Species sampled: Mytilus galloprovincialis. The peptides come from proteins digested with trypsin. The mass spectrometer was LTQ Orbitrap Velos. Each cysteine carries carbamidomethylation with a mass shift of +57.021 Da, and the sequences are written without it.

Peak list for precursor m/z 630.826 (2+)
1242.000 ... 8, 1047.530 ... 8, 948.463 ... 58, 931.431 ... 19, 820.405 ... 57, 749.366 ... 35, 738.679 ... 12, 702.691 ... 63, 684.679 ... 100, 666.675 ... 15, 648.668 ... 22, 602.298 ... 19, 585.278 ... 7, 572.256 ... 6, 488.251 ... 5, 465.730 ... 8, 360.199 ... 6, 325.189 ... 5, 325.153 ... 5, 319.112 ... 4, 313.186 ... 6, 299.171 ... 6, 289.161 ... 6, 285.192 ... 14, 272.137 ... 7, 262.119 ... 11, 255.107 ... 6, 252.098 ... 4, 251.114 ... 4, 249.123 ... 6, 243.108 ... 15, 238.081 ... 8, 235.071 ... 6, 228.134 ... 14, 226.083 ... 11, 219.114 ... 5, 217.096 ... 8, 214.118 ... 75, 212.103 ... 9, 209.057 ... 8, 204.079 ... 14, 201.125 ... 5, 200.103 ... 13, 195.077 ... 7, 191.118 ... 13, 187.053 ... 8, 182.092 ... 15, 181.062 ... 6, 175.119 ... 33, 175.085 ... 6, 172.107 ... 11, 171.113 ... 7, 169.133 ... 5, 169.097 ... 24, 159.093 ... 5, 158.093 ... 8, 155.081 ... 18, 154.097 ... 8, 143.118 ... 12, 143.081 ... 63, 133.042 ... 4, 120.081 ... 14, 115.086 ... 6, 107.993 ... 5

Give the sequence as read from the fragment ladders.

The precursor ion at m/z 630.826 carries charge 2+, so its neutral mass is 1259.637 Da.

y ladder, read from the C-terminal end, beginning with water plus a proton (19.018):
y1 175.119: +156.101 = R
y2 289.161: +114.042 = N
y3 360.199: +71.038 = A
y4 488.251: +128.052 = Q
y5 602.298: +114.047 = N
y6 749.366: +147.068 = F
y7 820.405: +71.039 = A
y8 948.463: +128.058 = Q
y9 1047.530: +99.067 = V
How far from the last y ion to MH+? 213.11 = a gap (could be G + R, or N + V, in either order)

The b ions, taken from the N-terminus, build up from a proton (1.007):
b2 143.081: +142.074 = tentatively A + A
b3 214.118: +71.037 = A
b4 313.186: +99.068 = V

So far the sequence reads (142.074 Da)AVQAFNQANR, with masses in place of the unread parts.

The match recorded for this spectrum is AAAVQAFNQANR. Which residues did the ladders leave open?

The gap of 142.074 is AA, calculated 142.074.
The whole peptide comes to 1259.637 Da, against 1259.637 measured.

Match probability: 99%
Labelled peaks: {"214.118": "b3", "143.081": "b2", "948.463": "y8", "820.405": "y7", "749.366": "y6", "175.119": "y1", "931.431": "y8-NH3", "602.298": "y5", "243.108": "NQ internal", "120.081": "imm(F)", "228.134": "VQ internal", "285.192": "a4", "191.118": "AF-CO internal", "200.103": "QA internal", "143.118": "AV-CO internal", "172.107": "QA-CO internal", "262.119": "FN internal", "158.093": "y1-NH3", "1047.530": "y9", "272.137": "y2-NH3", "171.113": "AV internal", "585.278": "y5-NH3", "299.171": "AVQ internal", "360.199": "y3", "289.161": "y2", "115.086": "a2", "313.186": "b4", "488.251": "y4", "219.114": "AF internal"}